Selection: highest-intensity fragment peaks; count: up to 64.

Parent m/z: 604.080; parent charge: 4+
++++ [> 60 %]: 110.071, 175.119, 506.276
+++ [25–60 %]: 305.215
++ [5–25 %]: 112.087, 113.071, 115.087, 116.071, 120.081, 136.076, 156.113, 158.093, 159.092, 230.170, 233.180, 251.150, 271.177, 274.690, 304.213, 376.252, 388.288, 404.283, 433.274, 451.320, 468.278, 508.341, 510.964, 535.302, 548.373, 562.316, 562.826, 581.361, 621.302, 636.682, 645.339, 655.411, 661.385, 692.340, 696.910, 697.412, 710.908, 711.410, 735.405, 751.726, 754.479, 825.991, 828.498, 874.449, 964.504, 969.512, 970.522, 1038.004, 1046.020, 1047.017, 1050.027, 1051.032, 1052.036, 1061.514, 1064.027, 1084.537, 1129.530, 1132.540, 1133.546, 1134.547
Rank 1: [TMTpro]-AGEVERDLDK[TMTpro]ADSMIR, probability 99%
Calculated monoisotopic mass: 2412.2928 Da
Intensity explained: 34%
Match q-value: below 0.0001
Protein: Plectin (PLEC, Q15149)
Protein's organism: Homo sapiens
Observed mass: 2412.291 Da
Residues the ladder does not order: E5-D9, S13-I15
Peak identities: 506.276 y4; 175.119 y1; 305.215 whole tag; 562.316 b3; 271.177 y2-NH3; 158.093 y1-NH3; 636.682 b12(3+); 645.339 b9(2+); 562.826 y7(2+); 661.385 b4; 112.087 imm. R-NH3; 692.340 y6; 433.274 b2; 621.302 y5; 376.252 b1

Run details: The material is from Homo sapiens. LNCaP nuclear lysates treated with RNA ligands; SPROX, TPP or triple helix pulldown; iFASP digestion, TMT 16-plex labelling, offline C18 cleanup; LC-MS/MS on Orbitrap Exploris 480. Recorded for this sample: strain: LNCaP; material: nuclear lysate. The digestion used trypsin. Acquisition details: instrument Orbitrap Exploris 480, fragmentation HCD.